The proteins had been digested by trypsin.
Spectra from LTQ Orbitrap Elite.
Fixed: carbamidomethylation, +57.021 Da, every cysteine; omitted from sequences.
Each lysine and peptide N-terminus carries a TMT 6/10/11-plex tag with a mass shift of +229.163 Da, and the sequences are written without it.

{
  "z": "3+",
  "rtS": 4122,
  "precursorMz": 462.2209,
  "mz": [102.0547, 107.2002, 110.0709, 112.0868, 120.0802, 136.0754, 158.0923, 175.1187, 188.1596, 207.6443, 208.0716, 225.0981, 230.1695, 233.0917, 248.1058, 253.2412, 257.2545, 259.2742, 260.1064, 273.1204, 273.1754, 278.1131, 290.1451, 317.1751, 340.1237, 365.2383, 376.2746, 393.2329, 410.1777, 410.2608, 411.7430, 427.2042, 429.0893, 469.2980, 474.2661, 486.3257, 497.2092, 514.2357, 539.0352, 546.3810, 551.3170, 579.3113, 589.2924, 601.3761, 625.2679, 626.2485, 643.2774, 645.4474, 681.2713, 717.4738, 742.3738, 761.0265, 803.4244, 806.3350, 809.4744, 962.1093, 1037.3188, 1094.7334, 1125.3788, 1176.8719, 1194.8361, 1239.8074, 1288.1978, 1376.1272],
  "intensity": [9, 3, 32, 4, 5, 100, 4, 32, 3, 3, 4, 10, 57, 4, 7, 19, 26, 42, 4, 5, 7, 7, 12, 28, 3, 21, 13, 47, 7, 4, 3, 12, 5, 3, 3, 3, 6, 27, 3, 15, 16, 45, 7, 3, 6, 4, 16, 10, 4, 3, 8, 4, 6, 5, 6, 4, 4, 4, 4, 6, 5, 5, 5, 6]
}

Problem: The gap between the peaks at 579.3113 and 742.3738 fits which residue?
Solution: gap=163.0625; residue=tyrosine (Y); residue mass=163.0633

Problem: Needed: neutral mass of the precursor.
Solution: It comes to 1383.641 Da, via (m/z − 1.00728) × 3.

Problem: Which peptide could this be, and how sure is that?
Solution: YWYESHDR (99%)

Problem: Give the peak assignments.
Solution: 102.0547 imm E | 110.0709 imm H | 112.0868 imm R-NH3 | 136.0754 imm Y | 158.0923 y1-NH3 | 175.1187 y1 | 225.0981 int. SH | 230.1695 whole tag | 273.1204 y2-NH3 | 290.1451 y2 | 340.1237 int. SHD | 365.2383 a1 | 393.2329 b1 | 410.1777 y3-NH3 | 427.2042 y3 | 497.2092 y4-NH3 | 514.2357 y4 | 551.3170 a2 | 579.3113 b2 | 625.2679 y5-H2O | 626.2485 y5-NH3 | 643.2774 y5 | 742.3738 b3 | 806.3350 y6

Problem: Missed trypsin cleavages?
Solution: No, none.

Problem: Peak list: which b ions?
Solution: b1, b2 and b3.

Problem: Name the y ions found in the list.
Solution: y1, y2, y3, y4, y5 and y6.

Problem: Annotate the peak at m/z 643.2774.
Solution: You are looking at y5 at m/z 643.2774, which corresponds to the last 5 residues (ESHDR), charge 1+.